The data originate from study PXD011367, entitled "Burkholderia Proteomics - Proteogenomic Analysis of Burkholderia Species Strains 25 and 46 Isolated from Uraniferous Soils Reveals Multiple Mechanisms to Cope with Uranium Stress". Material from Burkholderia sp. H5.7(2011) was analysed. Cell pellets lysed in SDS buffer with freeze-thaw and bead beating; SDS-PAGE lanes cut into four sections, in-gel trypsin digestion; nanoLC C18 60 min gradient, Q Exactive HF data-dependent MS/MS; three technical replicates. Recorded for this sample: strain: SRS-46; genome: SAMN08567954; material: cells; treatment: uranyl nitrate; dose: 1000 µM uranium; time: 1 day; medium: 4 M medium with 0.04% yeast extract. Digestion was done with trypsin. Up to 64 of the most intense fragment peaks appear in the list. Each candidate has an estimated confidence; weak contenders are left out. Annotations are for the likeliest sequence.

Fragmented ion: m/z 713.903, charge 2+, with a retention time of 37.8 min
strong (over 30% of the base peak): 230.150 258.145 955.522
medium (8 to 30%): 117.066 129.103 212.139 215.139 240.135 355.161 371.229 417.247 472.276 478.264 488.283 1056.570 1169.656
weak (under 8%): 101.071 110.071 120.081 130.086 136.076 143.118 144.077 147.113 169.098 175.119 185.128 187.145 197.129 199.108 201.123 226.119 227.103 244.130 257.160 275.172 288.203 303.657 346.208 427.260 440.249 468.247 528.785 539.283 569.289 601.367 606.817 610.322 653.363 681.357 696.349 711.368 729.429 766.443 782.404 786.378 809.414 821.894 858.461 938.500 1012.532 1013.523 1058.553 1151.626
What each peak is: 147.113 -> y1, 275.172 -> y2, 346.208 -> y3, 417.247 -> y4, 488.283 -> y5, 601.367 -> y6, 729.429 -> y7, 858.461 -> y8, 955.522 -> y9, 478.264 -> y9^2, 1056.570 -> y10, 528.785 -> y10^2, 1169.656 -> y11, 258.145 -> b2, 371.229 -> b3, 472.276 -> b4, 129.103 -> y1-H2O, 130.086 -> y1-NH3, 257.160 -> y2-H2O, 938.500 -> y9-NH3, 240.135 -> b2-H2O, 117.066 -> a1, 230.150 -> a2, 185.128 -> internal IA, 187.145 -> internal LT-CO, 197.129 -> internal LT-H2O, 199.108 -> internal TP, 215.139 -> internal LT, 227.103 -> internal PE, 355.161 -> internal PEQ, 468.247 -> internal PEQI, 539.283 -> internal PEQIA, 610.322 -> internal PEQIAA, 101.071 -> Q immonium
Peptide matches:
1. (cam)-SLLTPEQIAAAQK (prob. 0.70)